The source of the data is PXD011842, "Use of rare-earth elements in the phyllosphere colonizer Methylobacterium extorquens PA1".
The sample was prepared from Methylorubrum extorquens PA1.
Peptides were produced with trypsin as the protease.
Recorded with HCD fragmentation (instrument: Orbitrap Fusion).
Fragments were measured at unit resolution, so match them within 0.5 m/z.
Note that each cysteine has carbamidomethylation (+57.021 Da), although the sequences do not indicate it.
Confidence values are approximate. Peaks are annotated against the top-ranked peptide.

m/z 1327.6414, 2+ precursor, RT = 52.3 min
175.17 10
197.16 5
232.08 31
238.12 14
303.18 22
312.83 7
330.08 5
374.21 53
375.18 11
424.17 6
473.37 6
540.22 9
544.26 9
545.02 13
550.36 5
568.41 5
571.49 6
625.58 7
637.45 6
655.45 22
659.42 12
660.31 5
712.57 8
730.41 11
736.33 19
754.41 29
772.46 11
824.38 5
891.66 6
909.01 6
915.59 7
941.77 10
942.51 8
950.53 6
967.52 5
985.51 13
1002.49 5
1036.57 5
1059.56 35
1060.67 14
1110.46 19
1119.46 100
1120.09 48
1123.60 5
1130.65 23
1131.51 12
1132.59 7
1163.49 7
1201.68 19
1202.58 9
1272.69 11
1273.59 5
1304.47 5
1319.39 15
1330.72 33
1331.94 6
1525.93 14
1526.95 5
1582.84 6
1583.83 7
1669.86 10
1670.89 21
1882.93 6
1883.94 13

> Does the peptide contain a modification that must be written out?
No, there is none to report.

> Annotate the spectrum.
* 1119.46 = y27^2
* 374.21 = y4
* 1059.56 = y12
* 232.08 = y2
* 754.41 = b9-H2O
* 1130.65 = y13
* 655.45 = b8-H2O
* 303.18 = y3
* 1201.68 = y14
* 1060.67 = y12 M+1
* 1525.93 = y18
* 985.51 = b12
* 659.42 = y7
* 1131.51 = y13 M+1
* 1272.69 = y15
* 375.18 = y4 M+1
* 772.46 = b9
* 730.41 = y8
* 175.17 = y1
* 1669.86 = y20
* 1202.58 = y14 M+1
* 544.26 = a7 or y6
* 915.59 = y10
* 1583.83 = y19 M+1
* 1582.84 = y19
* 473.37 = y5
* 1882.93 = y23
* 967.52 = b12-H2O
* 1526.95 = y18 M+1
* 660.31 = y7 M+1
* 1002.49 = y11
* 1273.59 = y15 M+1

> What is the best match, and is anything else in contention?
- ESGGSPGTVGGVSGPVGAAAGSGQADAVAAGR [0.99]

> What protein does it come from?
Uncharacterized protein (KEC54_21510, A0AAX3WC83), residues 99 to 130.

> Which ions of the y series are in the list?
y1, y2, y3, y4, y5, y7, y8, y10, y11, y12, y13, y14, y15, y18, y19, y20, y23 and y27.

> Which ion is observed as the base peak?
The signal at m/z 1119.46 corresponds to y27^2, namely the last 27 residues (PGTVGGVSGPVGAAAGSGQADAVAAGR), charge 2+.